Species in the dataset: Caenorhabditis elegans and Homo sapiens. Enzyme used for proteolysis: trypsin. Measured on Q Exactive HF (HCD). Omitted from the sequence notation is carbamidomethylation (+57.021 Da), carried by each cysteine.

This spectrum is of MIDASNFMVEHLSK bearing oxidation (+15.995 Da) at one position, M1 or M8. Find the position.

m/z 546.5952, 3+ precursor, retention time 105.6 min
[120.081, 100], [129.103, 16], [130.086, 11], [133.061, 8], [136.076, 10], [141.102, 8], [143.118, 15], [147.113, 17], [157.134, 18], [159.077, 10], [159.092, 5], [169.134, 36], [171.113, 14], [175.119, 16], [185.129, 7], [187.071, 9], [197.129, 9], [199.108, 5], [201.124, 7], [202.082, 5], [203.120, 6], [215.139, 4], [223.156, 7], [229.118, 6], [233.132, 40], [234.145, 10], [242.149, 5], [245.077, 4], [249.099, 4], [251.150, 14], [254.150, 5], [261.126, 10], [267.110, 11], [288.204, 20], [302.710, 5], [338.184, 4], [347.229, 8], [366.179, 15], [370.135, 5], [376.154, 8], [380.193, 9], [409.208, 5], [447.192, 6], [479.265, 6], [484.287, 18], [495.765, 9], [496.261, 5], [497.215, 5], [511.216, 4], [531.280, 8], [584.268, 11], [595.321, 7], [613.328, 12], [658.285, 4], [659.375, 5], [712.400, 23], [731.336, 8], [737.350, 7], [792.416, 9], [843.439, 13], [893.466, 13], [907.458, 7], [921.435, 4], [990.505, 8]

The observation of b2 at 261.126, b3 at 376.154 and y7 at 843.439 is consistent with M1 and inconsistent with M8. The peptide is M[+15.9949]IDASNFMVEHLSK, with the modification on M1.

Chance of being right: 0.99
Peak identities: {"120.081": "immonium F", "129.103": "y1-18", "130.086": "y1-17", "147.113": "y1", "159.077": "internal AS", "187.071": "internal DA", "197.129": "b2-64", "201.124": "internal LS", "202.082": "internal SN", "223.156": "internal HL-28", "229.118": "internal ID", "233.132": "a2", "234.145": "y2", "249.099": "internal EH-18", "251.150": "internal HL", "261.126": "b2", "267.110": "internal EH", "338.184": "internal HLS", "347.229": "y3", "366.179": "internal VEH", "376.154": "b3", "380.193": "internal EHL", "447.192": "b4", "479.265": "internal VEHL", "484.287": "y4", "497.215": "internal MVEH", "584.268": "b6-64", "595.321": "y5-18", "613.328": "y5", "712.400": "y6", "731.336": "b7-64", "737.350": "y13-17(2+)", "843.439": "y7", "990.505": "y8"}